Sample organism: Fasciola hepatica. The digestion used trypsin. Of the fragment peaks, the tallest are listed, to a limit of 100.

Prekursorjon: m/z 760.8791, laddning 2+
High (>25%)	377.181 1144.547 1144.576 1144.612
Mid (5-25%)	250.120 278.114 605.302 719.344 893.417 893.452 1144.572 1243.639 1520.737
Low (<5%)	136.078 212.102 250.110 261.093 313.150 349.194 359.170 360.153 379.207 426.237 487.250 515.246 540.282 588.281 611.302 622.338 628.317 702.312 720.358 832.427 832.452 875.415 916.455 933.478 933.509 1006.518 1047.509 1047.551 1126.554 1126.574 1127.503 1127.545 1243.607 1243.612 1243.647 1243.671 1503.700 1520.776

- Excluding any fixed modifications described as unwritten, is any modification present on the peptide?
  No, none.

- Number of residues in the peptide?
  It has 13 residues.

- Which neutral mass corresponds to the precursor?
  The value is 1519.744 Da, the product of (m/z − 1.00728) and 2.

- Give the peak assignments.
  m/z 136.078: Imm-Y
m/z 212.102: internal PN
m/z 250.120: a2
m/z 278.114: b2
m/z 313.150: internal PNT
m/z 359.170: b3-H2O
m/z 360.153: b3-NH3
m/z 377.181: b3
m/z 379.207: y3
m/z 426.237: internal PNTL
m/z 588.281: b5
m/z 605.302: y5
m/z 702.312: y6-NH3
m/z 719.344: y6
m/z 832.427: y7
m/z 916.455: b8
m/z 933.478: y8
m/z 1047.509: y9
m/z 1126.574: y10-H2O
m/z 1127.545: y10-NH3
m/z 1144.576: y10
m/z 1243.647: y11
m/z 1520.737: parent

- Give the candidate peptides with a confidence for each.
  NYVPNTLNPEFGR
Reliability: 0.99